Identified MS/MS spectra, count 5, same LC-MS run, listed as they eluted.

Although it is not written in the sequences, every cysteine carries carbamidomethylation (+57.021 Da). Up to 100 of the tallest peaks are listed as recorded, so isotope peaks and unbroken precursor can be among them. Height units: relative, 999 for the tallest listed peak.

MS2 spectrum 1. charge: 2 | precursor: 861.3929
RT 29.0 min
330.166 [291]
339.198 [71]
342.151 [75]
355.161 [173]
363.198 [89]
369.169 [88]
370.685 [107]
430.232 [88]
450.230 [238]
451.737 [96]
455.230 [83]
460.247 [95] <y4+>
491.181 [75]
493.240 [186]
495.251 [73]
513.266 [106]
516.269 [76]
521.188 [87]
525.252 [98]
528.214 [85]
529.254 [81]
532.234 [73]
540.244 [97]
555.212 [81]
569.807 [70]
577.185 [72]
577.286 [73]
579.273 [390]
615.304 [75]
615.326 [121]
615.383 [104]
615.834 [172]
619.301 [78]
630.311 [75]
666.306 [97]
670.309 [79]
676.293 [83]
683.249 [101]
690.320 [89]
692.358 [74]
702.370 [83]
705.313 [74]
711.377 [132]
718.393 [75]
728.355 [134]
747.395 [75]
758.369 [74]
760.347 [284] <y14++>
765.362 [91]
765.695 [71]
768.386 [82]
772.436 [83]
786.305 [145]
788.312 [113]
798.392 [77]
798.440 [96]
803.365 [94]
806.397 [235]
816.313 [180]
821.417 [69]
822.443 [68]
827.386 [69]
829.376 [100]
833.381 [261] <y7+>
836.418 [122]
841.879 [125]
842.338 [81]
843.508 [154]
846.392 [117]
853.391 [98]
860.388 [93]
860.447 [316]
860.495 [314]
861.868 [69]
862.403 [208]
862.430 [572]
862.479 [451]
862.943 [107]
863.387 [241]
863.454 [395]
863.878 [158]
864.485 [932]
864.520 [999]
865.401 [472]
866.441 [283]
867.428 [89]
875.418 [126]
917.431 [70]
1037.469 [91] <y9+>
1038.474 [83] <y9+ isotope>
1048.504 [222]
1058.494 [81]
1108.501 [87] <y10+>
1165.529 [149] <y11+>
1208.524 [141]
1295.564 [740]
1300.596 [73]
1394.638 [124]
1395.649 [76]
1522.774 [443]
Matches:
1. TTPEQGAGFPEM[Oxidation]TPSR - 90%
Modified residues: oxidation on M12 | Intensity explained: 7% | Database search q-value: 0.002

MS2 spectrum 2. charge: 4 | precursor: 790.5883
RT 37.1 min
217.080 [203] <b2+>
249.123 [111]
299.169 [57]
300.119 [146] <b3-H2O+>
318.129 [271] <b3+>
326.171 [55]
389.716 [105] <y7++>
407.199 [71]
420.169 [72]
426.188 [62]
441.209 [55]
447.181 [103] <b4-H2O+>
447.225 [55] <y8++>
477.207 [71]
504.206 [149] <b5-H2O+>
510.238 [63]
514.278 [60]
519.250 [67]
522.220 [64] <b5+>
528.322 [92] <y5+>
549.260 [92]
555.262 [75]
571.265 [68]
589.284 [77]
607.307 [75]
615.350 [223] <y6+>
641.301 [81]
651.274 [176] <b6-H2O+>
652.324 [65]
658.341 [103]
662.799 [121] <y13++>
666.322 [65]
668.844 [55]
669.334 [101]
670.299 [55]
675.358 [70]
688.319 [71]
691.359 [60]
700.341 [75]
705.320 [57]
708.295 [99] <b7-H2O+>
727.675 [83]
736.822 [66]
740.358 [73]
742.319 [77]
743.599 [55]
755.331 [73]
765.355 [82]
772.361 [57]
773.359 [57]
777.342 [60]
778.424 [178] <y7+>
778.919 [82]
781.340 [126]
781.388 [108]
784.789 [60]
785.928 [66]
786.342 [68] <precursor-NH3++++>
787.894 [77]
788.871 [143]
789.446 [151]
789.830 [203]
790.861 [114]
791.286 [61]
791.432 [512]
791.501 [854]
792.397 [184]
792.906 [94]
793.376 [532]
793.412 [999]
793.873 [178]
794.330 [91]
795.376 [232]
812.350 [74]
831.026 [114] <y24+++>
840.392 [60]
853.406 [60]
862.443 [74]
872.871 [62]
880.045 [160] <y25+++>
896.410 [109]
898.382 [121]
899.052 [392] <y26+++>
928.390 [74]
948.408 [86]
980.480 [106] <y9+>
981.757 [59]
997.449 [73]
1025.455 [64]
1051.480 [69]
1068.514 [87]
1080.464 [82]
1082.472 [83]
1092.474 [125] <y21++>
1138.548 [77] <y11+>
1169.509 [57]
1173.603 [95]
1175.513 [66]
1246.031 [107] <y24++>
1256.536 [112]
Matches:
1. SETFGFGSYGEDSRDEAGEASSDYSGAKPR - 90%
Modified residues: none | Intensity explained: 26% | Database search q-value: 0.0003

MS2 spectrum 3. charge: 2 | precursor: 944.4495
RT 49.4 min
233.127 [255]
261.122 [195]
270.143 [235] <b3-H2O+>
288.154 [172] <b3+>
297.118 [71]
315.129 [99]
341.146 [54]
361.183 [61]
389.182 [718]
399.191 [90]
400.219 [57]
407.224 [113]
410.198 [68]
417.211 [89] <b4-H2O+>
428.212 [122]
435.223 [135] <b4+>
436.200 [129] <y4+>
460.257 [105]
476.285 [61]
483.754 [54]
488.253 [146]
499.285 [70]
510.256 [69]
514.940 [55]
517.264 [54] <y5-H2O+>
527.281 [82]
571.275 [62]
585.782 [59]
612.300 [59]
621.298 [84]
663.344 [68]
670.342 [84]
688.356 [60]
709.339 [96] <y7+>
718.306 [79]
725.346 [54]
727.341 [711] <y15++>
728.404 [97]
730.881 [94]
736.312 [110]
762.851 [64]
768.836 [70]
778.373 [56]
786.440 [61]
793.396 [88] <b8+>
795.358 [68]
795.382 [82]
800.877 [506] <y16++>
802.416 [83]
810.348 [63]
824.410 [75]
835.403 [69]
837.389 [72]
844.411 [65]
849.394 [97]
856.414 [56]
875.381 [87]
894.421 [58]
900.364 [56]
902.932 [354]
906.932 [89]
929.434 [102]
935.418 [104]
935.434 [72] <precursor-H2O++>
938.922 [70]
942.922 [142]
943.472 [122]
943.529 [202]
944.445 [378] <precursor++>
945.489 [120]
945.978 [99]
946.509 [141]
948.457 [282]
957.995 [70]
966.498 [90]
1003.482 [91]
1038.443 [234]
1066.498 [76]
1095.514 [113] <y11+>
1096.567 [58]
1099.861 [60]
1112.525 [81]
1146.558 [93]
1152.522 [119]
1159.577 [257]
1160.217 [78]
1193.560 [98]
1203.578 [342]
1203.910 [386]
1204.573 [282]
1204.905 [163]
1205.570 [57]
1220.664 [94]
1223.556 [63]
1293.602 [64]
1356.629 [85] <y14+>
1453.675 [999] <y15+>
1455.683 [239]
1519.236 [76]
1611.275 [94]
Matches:
1. STVFPGGFSGEISSVSSDK - 90%
Modified residues: none | Intensity explained: 28% | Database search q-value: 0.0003

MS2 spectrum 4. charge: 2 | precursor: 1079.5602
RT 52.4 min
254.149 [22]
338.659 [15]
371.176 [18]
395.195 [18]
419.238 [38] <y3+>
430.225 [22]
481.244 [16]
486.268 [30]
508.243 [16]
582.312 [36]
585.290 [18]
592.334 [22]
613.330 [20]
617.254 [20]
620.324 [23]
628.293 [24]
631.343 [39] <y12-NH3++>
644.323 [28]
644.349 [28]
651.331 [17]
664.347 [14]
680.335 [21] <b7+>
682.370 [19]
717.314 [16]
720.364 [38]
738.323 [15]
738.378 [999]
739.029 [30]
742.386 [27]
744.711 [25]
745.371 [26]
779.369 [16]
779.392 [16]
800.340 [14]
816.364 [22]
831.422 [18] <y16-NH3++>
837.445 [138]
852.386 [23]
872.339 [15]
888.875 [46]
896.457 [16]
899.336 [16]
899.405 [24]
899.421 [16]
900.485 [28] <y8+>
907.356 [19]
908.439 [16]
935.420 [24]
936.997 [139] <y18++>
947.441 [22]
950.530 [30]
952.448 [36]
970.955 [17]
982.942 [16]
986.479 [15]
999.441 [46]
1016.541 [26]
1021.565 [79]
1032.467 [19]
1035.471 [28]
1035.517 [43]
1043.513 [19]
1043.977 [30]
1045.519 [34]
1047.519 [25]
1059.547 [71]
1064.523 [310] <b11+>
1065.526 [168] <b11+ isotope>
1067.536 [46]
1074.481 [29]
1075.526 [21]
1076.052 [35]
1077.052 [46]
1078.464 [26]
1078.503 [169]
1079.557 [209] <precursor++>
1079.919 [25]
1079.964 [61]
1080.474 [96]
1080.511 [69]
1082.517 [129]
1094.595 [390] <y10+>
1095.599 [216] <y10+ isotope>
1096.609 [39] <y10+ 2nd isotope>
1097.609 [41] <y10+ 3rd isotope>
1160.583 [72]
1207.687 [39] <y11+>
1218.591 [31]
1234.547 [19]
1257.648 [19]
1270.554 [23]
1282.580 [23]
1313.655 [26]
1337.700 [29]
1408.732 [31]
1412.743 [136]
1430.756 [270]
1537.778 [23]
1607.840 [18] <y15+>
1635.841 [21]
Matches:
1. GVEPPAEEAALPPPPTSVPFR - 90%
Modified residues: none | Intensity explained: 30% | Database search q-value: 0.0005

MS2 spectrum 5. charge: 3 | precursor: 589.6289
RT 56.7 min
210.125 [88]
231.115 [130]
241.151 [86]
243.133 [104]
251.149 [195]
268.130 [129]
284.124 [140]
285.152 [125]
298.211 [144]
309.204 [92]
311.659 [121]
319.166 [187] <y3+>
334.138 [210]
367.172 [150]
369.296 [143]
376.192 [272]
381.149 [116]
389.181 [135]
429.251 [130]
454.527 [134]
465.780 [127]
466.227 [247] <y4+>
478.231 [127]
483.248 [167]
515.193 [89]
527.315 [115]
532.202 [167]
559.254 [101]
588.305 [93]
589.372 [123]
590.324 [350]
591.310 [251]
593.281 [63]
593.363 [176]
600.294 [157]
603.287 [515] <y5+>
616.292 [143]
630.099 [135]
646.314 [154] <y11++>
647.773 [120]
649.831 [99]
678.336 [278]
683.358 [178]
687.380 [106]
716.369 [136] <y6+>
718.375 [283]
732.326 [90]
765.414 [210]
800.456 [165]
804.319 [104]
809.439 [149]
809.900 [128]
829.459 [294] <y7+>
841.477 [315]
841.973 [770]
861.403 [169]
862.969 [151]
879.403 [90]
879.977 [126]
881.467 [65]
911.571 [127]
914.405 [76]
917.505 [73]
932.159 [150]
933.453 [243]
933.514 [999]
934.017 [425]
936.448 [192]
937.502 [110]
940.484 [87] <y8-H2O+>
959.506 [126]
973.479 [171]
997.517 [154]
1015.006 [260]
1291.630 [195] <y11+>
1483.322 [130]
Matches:
1. LQSFGEFEILHFGDK - 90%
Modified residues: none | Intensity explained: 13% | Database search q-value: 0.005

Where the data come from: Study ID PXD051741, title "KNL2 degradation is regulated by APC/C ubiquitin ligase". Origin (species): Arabidopsis thaliana. The sample was digested using trypsin. Analysis was carried out on maXis.